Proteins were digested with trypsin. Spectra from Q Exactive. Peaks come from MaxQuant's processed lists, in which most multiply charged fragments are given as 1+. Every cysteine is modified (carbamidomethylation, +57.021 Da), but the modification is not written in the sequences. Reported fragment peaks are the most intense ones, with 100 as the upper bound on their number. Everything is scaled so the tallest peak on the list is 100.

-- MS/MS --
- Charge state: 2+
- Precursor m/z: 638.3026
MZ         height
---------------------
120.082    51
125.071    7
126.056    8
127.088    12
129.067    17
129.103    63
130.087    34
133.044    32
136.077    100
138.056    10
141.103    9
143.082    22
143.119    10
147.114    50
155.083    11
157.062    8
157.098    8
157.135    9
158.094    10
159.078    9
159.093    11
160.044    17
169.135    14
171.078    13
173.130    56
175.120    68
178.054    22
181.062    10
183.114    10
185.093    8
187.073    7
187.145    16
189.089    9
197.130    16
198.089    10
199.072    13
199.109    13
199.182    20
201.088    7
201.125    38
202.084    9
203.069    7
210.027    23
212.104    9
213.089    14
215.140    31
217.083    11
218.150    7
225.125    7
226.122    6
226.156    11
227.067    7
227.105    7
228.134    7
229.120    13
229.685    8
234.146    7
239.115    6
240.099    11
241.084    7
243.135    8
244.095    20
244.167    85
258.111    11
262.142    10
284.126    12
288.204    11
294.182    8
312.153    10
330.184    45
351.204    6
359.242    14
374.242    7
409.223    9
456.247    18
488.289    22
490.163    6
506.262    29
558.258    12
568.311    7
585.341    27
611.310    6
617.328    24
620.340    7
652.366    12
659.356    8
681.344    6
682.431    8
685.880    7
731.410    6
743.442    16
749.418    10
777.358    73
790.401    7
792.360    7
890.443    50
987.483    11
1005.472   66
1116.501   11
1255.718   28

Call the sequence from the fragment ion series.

The 2+ precursor at m/z 638.3026 corresponds to a neutral mass of 1274.591 Da.

Take water plus a proton (19.018) as the start and read the y series from the C-terminus:
y1 175.120: +156.102 = R
y2 288.204: +113.084 = L/I
y3 359.242: +71.038 = A
y4 488.289: +129.047 = E
y5 617.328: +129.039 = E
y6 777.358: +160.030 = C(+57.02)
y7 890.443: +113.085 = L/I
y8 1005.472: +115.029 = D
From the end of the y ladder to the whole peptide (MH+): 270.13 = a gap consistent with N + R

Reading, N- to C-terminus: {270.13}DLCEEALR (unresolved stretches are given as masses). I and L are not distinguished.

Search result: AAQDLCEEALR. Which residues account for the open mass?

270.13: AAQ, 270.133 by calculation
Calculated mass 1274.593 Da; observed 1274.591 Da.

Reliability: 99%
Peak annotations: b2-H2O 125.07; imm(C(cam)) 133.04; b2 143.08; y1-NH3 158.09; y1 175.12; y2 288.20; y3 359.24; y4 488.29; internal-CEEA 490.16; y9-H2O^2 558.26; y5 617.33; y6 777.36; y7 890.44; y8 1005.47; y9-NH3 1116.50